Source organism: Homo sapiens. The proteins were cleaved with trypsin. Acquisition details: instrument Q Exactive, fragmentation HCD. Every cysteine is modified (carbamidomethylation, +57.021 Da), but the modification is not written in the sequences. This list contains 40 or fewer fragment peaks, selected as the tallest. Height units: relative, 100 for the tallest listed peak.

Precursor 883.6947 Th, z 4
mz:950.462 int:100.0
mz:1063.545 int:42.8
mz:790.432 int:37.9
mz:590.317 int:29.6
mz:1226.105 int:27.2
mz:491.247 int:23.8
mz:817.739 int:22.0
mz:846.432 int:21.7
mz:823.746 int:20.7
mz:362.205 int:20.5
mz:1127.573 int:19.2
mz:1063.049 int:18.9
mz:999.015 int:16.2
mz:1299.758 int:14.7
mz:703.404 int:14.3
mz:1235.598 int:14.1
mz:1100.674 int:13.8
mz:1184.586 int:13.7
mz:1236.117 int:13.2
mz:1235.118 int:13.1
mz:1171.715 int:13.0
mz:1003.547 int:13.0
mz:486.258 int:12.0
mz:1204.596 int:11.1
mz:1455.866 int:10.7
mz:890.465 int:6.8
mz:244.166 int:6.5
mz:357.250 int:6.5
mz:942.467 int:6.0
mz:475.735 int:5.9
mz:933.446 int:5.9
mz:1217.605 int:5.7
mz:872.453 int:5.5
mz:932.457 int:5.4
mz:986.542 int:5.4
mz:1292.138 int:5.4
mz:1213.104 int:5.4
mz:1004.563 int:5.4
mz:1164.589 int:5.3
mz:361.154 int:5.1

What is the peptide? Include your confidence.
KELDGFLSILCNNLHELQENTICSLVESQK [almost certain, 99%]

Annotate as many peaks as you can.
362.205 [y3], 491.247 [y4], 590.317 [y5], 703.404 [y6], 790.432 [y7], 950.462 [y8], 475.735 [y8^2], 1063.545 [y9], 1164.589 [y10], 486.258 [b4], 890.465 [b8], 1003.547 [b9], 942.467 [b16^2], 999.015 [b17^2], 1063.049 [b18^2], 1127.573 [b19^2], 1184.586 [b20^2], 1235.118 [b21^2], 823.746 [b21^3], 932.457 [y8-H2O], 933.446 [y8-NH3], 872.453 [b8-H2O], 1226.105 [b21-H2O^2], 361.154 [ICS internal]

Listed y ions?
y3, y4, y5, y6, y7, y8, y9 and y10.

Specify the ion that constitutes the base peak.
mz=950.462; ion=y8; description=the last 8 residues (CSLVESQK), charge 1+

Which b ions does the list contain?
b4, b8, b9, b16, b17, b18, b19, b20 and b21.

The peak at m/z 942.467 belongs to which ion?
Identity of m/z 942.467: b16^2 - the first 16 residues (KELDGFLSILCNNLHE), charge 2+.